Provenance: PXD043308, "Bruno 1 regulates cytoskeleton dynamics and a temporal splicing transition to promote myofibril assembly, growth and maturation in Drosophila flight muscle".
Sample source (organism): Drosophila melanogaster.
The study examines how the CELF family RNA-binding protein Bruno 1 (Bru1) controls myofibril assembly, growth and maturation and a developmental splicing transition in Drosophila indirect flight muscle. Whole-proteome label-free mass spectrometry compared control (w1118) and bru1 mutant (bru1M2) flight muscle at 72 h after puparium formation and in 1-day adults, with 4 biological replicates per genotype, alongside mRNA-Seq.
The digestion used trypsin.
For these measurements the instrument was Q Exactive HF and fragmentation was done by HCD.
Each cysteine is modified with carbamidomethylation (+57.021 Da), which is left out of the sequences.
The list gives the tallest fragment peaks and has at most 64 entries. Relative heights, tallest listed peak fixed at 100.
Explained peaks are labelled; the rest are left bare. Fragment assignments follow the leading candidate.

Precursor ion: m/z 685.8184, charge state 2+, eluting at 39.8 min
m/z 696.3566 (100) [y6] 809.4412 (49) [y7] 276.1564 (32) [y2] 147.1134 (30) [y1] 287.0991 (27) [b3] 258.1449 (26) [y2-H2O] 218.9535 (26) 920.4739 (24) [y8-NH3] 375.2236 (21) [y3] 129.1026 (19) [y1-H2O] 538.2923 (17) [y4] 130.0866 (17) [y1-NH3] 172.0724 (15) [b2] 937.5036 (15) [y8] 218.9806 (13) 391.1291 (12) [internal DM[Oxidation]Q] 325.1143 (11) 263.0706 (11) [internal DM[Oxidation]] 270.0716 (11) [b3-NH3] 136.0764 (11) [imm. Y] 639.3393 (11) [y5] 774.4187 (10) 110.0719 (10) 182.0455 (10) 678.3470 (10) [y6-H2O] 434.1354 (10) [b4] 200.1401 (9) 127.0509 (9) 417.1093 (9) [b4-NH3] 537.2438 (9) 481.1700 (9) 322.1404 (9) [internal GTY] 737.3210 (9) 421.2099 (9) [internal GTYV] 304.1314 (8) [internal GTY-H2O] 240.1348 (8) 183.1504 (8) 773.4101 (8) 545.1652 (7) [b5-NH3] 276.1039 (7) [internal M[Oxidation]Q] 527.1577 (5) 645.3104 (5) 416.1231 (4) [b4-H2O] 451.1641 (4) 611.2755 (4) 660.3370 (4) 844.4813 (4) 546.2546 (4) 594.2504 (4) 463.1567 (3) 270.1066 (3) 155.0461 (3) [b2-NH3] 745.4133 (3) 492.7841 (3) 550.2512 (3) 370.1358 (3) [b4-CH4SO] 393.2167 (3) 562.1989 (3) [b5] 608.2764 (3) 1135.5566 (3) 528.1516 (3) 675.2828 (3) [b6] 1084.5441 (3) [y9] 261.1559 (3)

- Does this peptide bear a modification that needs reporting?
  Yes. Modification(s): oxidation on M4.

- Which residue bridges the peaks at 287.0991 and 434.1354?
  Gap: 147.0363 | Match: methionine (M) with oxidation | Residue mass: 147.0354

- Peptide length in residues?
  Residue count: 12.

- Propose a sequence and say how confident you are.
  GNDM[Oxidation]QIGTYVEK
Conf.: confident, 99%
Alternatives: nothing close

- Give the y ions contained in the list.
  y1, y2, y3, y4, y5, y6, y7, y8 and y9.

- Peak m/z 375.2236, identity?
  The ion y3 gives the peak at m/z 375.2236; it corresponds to the last 3 residues (VEK), charge 1+.

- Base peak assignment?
  Identity of m/z 696.3566: y6 - the last 6 residues (GTYVEK), charge 1+.